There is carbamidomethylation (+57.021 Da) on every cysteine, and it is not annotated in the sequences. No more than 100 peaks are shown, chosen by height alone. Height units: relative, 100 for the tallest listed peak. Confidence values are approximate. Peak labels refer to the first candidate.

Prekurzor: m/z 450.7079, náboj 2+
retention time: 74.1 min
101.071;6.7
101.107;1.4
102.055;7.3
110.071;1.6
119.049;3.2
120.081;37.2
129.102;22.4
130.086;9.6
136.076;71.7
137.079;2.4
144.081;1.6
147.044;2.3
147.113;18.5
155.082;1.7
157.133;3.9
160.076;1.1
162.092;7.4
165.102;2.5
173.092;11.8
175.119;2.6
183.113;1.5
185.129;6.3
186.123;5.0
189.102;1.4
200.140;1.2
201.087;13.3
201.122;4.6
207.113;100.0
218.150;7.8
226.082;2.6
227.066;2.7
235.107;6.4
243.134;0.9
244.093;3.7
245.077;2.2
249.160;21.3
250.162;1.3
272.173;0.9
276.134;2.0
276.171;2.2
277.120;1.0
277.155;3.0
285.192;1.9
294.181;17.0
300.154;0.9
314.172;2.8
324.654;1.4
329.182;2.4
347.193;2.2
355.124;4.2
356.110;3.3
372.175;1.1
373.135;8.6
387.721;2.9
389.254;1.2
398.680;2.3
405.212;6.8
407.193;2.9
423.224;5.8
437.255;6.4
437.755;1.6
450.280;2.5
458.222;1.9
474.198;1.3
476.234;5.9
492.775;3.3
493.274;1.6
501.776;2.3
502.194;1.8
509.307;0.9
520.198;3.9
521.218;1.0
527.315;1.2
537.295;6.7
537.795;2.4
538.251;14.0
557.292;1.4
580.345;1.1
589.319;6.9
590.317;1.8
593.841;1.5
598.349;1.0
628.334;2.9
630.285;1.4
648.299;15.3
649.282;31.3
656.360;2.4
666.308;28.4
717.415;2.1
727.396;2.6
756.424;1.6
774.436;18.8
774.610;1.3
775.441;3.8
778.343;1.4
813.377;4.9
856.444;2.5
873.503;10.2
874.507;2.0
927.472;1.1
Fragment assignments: 147.113 is y(1) +K, 294.181 is y(2) +F, 423.224 is y(3) +E, 538.251 is y(4) +D, 666.308 is y(5) +Q, 813.377 is y(6) +F, 407.193 is y(6)²⁺, 235.107 is b(2) +SF, 129.102 is y(1)-H2O, 130.086 is y(1)-NH3, 276.171 is y(2)-H2O, 277.155 is y(2)-NH3, 405.212 is y(3)-H2O, 648.299 is y(5)-H2O, 649.282 is y(5)-NH3, 324.654 is y(5)-H2O²⁺, 398.680 is y(6)-NH3²⁺, 207.113 is a(2), 227.066 is internal-DE-H2O, 244.093 is internal-QD, 245.077 is internal-DE, 276.134 is internal-FQ, 277.120 is internal-EF, 355.124 is internal-QDE-H2O, 373.135 is internal-QDE, 101.071 is imm(Q), 101.107 is imm(K), 102.055 is imm(E), 120.081 is imm(F)
Candidates, best first:
- SFQDEFK (prob. 0.99)
Mods: none
Elemental formula: C41H57N9O14
Calculated mass: 899.4025 Da
Error: -1.4 ppm
Matched intensity: 54%
From protein: Small ribosomal subunit protein bS1m (MRP51, Q02950)
Species: Saccharomyces cerevisiae
Measured neutral mass: 899.401 Da

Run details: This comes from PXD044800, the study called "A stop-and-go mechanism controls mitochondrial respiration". Biological source: Saccharomyces cerevisiae. The sample: material: mitochondria. The protein sample was treated with trypsin for digestion. The instrument was Orbitrap Exploris 480.